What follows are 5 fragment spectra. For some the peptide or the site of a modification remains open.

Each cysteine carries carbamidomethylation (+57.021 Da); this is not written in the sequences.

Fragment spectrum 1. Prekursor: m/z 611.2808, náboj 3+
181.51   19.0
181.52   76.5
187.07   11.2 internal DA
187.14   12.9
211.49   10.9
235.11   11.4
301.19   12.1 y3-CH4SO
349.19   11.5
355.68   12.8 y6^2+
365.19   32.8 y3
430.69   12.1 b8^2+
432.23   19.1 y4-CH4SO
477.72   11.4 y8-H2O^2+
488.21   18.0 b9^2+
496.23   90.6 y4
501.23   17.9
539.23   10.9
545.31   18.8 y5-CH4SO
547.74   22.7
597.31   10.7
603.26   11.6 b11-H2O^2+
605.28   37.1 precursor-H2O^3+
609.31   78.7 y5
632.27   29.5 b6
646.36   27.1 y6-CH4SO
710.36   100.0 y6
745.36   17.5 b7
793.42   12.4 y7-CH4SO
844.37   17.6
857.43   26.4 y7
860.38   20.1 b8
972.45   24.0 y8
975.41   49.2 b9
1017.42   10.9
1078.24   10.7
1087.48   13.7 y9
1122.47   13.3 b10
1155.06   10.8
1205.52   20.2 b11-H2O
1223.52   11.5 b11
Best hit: MKDAGELDDFTIMAM[+15.9949]K
P(correct): 60%
Other possibilities: MKDAGELDDFTIM[+15.9949]AMK (confidence 40%)
Too few site-determining ions to place the modification firmly.
From protein: EF-hand domain-containing protein (CHLRE_16g652400v5, A0A2K3CSY2)
Measured neutral mass: 1830.821 Da

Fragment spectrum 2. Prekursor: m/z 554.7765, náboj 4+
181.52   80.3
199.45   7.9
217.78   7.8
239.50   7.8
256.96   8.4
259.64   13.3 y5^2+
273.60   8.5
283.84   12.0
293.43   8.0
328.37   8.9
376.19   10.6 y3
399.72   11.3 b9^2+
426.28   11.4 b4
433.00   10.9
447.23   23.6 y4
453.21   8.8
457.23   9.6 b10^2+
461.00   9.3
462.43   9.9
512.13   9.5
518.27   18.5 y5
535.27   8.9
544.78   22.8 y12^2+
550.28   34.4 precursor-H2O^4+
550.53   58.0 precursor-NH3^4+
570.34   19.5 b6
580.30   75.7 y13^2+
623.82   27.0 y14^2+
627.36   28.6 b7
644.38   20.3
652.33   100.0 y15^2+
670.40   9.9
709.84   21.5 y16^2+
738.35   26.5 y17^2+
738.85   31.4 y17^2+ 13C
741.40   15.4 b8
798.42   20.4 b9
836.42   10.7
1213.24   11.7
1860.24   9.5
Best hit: LRGVGSGNGDGSATRGGAGAAANSR
P(correct): 99%
PTMs: none
Monoisotopic mass: 2215.0802 Da
Cleavages seen: 12 of 24
From protein: EF-hand domain-containing protein (CHLRE_16g652400v5, A0A2K3CSY2)
Measured neutral mass: 2215.077 Da
Residues the ladder does not order: L1-V4, G5-S6, T14-A20, N23-R25

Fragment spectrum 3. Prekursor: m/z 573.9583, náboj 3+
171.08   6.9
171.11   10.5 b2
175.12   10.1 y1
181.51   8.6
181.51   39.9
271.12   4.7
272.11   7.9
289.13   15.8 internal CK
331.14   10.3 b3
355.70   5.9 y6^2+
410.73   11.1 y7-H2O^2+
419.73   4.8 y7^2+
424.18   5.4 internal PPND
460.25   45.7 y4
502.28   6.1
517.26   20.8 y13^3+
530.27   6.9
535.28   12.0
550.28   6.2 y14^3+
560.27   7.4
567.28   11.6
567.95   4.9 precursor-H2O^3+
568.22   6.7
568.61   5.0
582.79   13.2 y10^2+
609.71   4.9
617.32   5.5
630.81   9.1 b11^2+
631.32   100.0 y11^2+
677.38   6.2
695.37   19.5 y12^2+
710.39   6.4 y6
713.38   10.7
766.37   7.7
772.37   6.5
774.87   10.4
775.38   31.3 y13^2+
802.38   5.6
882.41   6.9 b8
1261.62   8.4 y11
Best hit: AVCKPPNDQHLPTSR
P(correct): 99%
PTMs: only the fixed ones
Monoisotopic mass: 1718.8522 Da
Cleavages seen: 9 of 14
From protein: EF-hand domain-containing protein (CHLRE_16g652400v5, A0A2K3CSY2)
Measured neutral mass: 1718.853 Da
Residues the ladder does not order: P6-D8, H10-L11, P12-S14

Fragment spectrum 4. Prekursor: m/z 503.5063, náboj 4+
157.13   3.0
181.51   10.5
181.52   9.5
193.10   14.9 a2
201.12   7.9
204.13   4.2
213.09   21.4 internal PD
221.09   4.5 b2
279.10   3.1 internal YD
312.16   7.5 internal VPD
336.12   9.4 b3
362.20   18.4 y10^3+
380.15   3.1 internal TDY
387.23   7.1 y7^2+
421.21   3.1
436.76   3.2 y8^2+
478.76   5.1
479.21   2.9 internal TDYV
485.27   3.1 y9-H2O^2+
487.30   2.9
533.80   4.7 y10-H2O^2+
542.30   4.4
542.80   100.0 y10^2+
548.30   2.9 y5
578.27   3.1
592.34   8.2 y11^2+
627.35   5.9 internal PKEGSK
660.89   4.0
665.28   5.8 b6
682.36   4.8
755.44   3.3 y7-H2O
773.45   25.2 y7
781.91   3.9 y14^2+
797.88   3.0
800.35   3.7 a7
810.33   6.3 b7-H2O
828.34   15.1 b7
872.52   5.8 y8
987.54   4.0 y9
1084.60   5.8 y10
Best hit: GYDITDYVPDVPKEGSKK
P(correct): 99%
PTMs: none
Monoisotopic mass: 2009.9946 Da
Cleavages seen: 10 of 17
From protein: EF-hand domain-containing protein (CHLRE_16g652400v5, A0A2K3CSY2)
Measured neutral mass: 2009.996 Da
Residues the ladder does not order: G1-Y2, T5-D6, P12-K13, E14-K18

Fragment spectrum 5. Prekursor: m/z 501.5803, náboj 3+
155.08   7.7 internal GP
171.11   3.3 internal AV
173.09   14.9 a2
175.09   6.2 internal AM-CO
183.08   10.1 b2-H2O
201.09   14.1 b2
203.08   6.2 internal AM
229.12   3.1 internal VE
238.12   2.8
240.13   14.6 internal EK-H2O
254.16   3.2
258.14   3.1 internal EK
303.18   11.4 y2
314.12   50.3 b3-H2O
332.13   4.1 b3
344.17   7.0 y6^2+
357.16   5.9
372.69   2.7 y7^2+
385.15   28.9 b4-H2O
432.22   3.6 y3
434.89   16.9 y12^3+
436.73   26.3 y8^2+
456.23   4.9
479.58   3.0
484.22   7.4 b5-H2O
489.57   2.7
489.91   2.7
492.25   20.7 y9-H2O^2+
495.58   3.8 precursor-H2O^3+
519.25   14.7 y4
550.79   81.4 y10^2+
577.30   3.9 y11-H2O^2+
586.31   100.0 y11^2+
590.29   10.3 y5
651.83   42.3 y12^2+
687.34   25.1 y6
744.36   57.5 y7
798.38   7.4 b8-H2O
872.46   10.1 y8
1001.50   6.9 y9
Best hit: EAMAVEKGPASEQR
P(correct): 99%
PTMs: none
Monoisotopic mass: 1501.7195 Da
Cleavages seen: 11 of 13
From protein: EF-hand domain-containing protein (CHLRE_16g652400v5, A0A2K3CSY2)
Measured neutral mass: 1501.719 Da
Residues the ladder does not order: E1-A2, Q13-R14

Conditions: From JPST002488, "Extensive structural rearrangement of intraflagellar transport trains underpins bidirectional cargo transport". The material is from Chlamydomonas reinhardtii. The digestion used trypsin. The spectra were recorded on Orbitrap Eclipse.